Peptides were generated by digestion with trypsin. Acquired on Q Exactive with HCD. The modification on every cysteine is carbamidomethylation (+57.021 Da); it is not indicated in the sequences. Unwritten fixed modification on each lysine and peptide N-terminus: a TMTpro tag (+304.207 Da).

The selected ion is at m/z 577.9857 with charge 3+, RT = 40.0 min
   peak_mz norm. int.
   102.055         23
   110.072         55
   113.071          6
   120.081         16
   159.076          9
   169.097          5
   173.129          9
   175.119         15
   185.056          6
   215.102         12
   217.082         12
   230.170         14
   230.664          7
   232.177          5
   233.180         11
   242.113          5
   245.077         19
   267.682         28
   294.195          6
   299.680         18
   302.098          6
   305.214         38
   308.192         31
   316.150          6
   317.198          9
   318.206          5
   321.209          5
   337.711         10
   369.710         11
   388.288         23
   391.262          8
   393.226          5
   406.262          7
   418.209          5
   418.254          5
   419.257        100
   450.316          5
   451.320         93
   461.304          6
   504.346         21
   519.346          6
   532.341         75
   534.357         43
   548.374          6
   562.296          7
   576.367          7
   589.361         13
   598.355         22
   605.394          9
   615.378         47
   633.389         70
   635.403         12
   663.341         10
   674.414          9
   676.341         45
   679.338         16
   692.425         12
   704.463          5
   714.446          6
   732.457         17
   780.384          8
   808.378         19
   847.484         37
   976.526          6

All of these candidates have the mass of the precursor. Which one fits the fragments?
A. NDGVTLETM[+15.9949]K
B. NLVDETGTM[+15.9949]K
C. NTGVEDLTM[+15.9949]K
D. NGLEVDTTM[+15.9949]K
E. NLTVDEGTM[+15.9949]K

NLTVDEGTM[+15.9949]K, labeled E. b and y ions with a match: 4 for A, 6 for B, 4 for C, 5 for D and 9 for E.

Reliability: 0.99
Peak identities: [(102.06, "immonium E"), (159.08, "internal-GT"), (215.10, "internal-VD"), (217.08, "internal-DE-CO"), (245.08, "internal-DE"), (267.68, "y2-CH4SO++"), (299.68, "y2++"), (302.10, "internal-DEG"), (305.21, "tag ion"), (316.15, "internal-TVD"), (369.71, "y4-H2O++"), (391.26, "a1+"), (419.26, "b1+"), (451.32, "y1+"), (504.35, "a2+"), (532.34, "b2+"), (534.36, "y2-CH4SO+"), (598.36, "y2+"), (605.39, "a3+"), (615.38, "b3-H2O+"), (633.39, "b3+"), (635.40, "y3-CH4SO+"), (692.43, "y4-CH4SO+"), (704.46, "a4+"), (714.45, "b4-H2O+"), (732.46, "b4+"), (847.48, "b5+"), (976.53, "b6+")]